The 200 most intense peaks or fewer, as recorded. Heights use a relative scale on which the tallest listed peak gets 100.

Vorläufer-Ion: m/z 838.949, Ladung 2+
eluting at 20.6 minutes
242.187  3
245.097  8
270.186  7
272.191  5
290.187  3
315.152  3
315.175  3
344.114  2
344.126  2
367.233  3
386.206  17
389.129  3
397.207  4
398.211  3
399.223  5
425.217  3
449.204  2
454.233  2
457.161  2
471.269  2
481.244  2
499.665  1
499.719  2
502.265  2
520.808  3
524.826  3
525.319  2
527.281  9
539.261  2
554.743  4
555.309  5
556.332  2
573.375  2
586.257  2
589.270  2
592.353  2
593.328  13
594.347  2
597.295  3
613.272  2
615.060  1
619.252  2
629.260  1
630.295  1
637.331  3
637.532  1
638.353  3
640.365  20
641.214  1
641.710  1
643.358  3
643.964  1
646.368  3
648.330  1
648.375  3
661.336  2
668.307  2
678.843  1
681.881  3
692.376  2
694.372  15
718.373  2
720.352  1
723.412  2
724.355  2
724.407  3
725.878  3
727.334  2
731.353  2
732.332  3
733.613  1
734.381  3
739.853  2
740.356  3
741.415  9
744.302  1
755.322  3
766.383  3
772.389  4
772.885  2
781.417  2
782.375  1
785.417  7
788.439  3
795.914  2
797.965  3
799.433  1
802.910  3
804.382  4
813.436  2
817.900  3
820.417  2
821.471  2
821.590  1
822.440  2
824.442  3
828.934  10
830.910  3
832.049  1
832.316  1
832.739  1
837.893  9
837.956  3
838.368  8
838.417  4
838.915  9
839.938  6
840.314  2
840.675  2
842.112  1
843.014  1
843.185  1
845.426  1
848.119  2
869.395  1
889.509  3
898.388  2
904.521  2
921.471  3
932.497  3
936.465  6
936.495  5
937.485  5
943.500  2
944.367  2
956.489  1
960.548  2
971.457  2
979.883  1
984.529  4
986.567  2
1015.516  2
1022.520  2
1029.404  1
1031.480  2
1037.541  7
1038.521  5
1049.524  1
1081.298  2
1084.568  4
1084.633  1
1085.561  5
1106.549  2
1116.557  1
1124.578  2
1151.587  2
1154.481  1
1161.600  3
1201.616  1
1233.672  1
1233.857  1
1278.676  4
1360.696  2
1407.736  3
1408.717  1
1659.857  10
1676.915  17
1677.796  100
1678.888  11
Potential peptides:
1. (cam)-VLEQLTNQTPVYSK (likely)
Neutral mass: 1675.883 Da
Assignments:
ion	m/z
b5	640.365
y6	694.372
y5	593.328
b4	527.281
b6	741.415
y9	1037.541
b2	270.186
y8	936.465
b3	399.223
b9	1084.568
y11	1278.676
y3	397.207
a2	242.187
y12	1407.736
y7	822.440
b6-18	723.412

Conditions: Peptides were generated by digestion with trypsin. Recorded on timsTOF Pro.